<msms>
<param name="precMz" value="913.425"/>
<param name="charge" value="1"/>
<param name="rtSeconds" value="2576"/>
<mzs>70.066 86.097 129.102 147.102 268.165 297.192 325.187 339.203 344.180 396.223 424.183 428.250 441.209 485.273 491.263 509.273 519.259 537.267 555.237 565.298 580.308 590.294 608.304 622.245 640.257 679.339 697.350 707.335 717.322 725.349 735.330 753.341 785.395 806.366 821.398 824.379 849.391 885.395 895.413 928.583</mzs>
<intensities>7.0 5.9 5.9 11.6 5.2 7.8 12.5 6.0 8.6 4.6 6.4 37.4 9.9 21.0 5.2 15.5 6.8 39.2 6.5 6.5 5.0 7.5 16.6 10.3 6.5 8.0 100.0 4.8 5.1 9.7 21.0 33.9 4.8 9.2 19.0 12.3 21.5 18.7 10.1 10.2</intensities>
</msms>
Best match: SEPDGPGIAA
Certainty: confident
Also possible: n/a
Calculated mass: 912.4189 Da; Share of listed intensity explained: 64%; From protein: Peroxisomal carnitine O-octanoyltransferase (CROT, Q9UKG9); Taxon: Homo sapiens
Peak identities: [(70.066, "immonium P"), (86.097, "immonium L/I"), (268.165, "int. PGI"), (325.187, "int. GPGI"), (339.203, "int. PGIA"), (424.183, "int. PDGPG"), (428.250, "y5"), (485.273, "y6"), (537.267, "int. PDGPGI"), (622.245, "b7-18"), (640.257, "b7"), (679.339, "y8-18"), (697.350, "y8"), (725.349, "a8"), (735.330, "b8-18"), (753.341, "b8"), (806.366, "b9-18"), (824.379, "b9"), (895.413, "prec-18")]

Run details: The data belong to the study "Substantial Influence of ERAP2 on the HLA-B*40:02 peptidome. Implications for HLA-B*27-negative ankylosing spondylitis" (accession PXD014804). Taxon: Homo sapiens. The sample: strain: HMy2.C1R transfected with HLA-B*40:02; material: B lymphoblastoid cells; extract: HLA class I-bound peptides (W6/32 immunoaffinity, acid elution). No protease was added before measurement. The instrument in this experiment was Q Exactive; ions were fragmented by HCD.